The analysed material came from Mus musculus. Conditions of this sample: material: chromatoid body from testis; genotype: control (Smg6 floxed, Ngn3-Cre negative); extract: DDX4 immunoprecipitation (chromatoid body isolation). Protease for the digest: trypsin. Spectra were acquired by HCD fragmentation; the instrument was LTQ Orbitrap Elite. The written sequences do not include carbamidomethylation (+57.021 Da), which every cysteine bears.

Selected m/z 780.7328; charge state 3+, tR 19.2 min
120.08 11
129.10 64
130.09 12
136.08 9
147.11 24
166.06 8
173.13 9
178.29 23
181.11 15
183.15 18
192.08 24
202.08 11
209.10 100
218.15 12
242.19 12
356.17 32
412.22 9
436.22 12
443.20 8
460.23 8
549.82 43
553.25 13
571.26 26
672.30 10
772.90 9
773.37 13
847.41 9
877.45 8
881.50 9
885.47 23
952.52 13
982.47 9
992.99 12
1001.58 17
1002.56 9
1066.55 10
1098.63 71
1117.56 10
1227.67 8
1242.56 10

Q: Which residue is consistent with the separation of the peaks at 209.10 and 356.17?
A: Gap 147.07: phenylalanine (F), residue mass 147.07.

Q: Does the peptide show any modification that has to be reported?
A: No, nothing to report.

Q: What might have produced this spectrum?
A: AHFSQPISNMEPPKQVLSMAK
How sure: 0.99

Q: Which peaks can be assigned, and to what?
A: 147.11 [y1] | 218.15 [y2] | 436.22 [y4] | 1001.58 [y9] | 1098.63 [y10] | 549.82 [y10++] | 1227.67 [y11] | 885.47 [y16++] | 1066.55 [y19++] | 209.10 [b2] | 356.17 [b3] | 443.20 [b4] | 571.26 [b5] | 982.47 [b9] | 1242.56 [b11] | 129.10 [y1-H2O] | 130.09 [y1-NH3] | 553.25 [b5-H2O] | 181.11 [a2] | 202.08 [internal SN] | 412.22 [internal PISN] | 672.30 [internal PISNME] | 120.08 [immonium F]

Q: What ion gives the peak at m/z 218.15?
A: The signal at m/z 218.15 corresponds to y2, namely the last 2 residues (AK), charge 1+.

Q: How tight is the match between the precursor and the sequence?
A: That is an error of 0.0 ppm, since the calculated m/z is 780.7328.

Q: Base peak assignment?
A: m/z: 209.10 | Ion: b2 | Description: the first 2 residues (AH), charge 1+

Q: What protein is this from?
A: Tudor domain-containing protein 5 (Tdrd5, Q5VCS6), residues 233 to 253.